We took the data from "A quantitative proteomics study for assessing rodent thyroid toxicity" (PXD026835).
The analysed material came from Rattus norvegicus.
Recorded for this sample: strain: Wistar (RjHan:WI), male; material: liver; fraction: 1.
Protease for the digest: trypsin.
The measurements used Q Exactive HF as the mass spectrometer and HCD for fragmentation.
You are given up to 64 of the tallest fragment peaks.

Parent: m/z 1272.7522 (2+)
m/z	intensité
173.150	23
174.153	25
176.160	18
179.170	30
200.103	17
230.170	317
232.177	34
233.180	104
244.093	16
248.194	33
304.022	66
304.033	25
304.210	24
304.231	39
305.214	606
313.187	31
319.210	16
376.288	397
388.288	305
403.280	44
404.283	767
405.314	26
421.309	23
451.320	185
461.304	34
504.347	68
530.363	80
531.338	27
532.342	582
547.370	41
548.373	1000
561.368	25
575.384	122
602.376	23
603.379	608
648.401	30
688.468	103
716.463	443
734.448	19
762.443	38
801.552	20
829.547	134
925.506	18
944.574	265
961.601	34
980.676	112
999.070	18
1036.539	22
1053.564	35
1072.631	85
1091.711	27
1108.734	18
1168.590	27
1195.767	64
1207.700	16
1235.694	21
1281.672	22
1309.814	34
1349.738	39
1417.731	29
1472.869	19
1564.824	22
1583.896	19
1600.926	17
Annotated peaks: 200.103 -> internal-QA, 244.093 -> internal-DQ, 305.214 -> cleaved tag, 313.187 -> internal-QAL, 376.288 -> a1, 404.283 -> b1, 451.320 -> y1, 504.347 -> a2, 530.363 -> y2-H2O, 532.342 -> b2, 548.373 -> y2, 561.368 -> internal-QK[TMTpro], 575.384 -> a3, 603.379 -> b3, 648.401 -> internal-SQK[TMTpro], 688.468 -> a4, 716.463 -> b4, 762.443 -> internal-NSQK[TMTpro], 801.552 -> a5, 829.547 -> b5, 944.574 -> b6, 980.676 -> y3, 999.070 -> b12++, 1072.631 -> b7, 1091.711 -> y4-NH3, 1108.734 -> y4, 1195.767 -> y5, 1207.700 -> a8, 1235.694 -> b8, 1309.814 -> y6, 1349.738 -> b9, 1472.869 -> y7, 1564.824 -> b11, 1583.896 -> y8-NH3, 1600.926 -> y8
Suggested sequence: [TMTpro]-VQALLDQYNSQK[TMTpro]PK[TMTpro]
Estimated probability: 99%
Error: +0.2 ppm
Share of listed intensity explained: 80%
Cleavages seen: 13 of 13
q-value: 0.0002
Protein: Catalase (Cat, P04762)
Residues: 493-506
Protein's organism: Rattus norvegicus
Precursor neutral mass: 2543.490 Da
Order taken from the database: none